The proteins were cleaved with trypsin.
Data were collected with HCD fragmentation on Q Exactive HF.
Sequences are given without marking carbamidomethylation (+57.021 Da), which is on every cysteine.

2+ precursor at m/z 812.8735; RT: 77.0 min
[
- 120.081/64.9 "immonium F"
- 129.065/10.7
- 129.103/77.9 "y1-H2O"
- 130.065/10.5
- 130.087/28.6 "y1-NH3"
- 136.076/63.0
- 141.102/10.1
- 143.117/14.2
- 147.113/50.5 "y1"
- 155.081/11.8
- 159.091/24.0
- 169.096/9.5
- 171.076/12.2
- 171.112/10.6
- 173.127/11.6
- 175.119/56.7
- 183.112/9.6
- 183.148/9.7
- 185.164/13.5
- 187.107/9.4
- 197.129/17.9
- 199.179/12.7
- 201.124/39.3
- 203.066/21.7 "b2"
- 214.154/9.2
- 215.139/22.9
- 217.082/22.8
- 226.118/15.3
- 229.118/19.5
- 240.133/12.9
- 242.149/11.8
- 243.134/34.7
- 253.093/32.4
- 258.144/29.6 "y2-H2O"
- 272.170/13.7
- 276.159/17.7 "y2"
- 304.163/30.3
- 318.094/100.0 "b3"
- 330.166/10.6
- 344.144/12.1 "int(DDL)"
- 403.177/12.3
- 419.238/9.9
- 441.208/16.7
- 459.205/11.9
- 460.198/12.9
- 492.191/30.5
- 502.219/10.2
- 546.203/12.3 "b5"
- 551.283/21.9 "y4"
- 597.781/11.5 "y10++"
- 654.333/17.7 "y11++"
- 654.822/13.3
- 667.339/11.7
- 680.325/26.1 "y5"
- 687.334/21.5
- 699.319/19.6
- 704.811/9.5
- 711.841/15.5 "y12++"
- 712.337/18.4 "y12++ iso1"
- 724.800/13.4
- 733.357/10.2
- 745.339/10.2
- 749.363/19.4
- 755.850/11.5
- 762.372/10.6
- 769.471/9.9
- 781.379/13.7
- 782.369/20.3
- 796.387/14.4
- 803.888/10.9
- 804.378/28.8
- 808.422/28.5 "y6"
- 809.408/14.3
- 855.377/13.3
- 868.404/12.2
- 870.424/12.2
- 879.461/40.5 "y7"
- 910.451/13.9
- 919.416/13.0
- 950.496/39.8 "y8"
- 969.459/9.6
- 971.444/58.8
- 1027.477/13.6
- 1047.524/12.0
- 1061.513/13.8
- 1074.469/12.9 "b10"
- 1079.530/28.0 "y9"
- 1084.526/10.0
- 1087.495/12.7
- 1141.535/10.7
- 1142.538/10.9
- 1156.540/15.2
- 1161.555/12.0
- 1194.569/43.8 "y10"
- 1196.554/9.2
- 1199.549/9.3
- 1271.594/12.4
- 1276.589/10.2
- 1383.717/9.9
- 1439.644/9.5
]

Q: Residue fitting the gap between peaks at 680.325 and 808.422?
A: A difference of 128.097 is observed; it matches lysine (K), residue mass 128.095.

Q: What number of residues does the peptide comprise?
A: Length: 14 residues.

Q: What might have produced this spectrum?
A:
- SDDLDEAAKEFQEK, 0.99

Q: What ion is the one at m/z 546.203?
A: It is b5 at m/z 546.203: the first 5 residues (SDDLD), charge 1+.